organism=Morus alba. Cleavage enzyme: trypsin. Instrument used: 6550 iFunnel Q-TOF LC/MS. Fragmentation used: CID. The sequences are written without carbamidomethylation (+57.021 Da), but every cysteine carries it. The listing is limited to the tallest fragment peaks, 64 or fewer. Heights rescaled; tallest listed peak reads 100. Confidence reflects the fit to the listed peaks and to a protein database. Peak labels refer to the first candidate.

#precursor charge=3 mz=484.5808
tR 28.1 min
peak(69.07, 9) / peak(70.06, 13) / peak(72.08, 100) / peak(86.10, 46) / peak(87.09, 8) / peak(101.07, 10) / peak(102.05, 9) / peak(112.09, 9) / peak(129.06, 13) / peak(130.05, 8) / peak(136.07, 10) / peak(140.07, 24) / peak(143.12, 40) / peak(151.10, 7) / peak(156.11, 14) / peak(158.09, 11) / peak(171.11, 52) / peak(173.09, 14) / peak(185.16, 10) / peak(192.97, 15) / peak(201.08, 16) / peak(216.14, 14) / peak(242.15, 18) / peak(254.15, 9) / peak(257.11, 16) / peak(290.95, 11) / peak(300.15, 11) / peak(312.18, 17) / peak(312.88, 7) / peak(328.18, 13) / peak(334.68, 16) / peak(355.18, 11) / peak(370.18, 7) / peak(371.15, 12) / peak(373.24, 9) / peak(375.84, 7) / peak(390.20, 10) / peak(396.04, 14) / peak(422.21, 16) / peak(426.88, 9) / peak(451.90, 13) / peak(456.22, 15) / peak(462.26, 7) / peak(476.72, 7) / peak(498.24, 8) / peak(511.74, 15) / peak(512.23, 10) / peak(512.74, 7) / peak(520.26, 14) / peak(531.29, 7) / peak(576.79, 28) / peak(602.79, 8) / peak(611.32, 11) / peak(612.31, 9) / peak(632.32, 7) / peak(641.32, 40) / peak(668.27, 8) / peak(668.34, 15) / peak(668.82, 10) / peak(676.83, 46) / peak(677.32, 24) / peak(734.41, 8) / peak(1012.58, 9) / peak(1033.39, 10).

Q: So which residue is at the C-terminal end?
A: R, that is, arginine.

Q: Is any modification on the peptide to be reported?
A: No, nothing to report.

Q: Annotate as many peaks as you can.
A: 72.08 is imm V, 171.11 is b2, 676.83 is y12(2+), 86.10 is imm L/I, 641.32 is y11(2+), 143.12 is a2, 576.79 is y10(2+), 312.18 is y2, 334.68 is y6(2+), 456.22 is y8(2+), 668.34 is y6, 511.74 is y9-NH3(2+), 520.26 is y9(2+), 611.32 is y5, 300.15 is b3, 158.09 is y1-NH3, 112.09 is imm R-NH3, 498.24 is y4

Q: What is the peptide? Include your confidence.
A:
1. VAEIQNEGLGEHR (prob. 99%)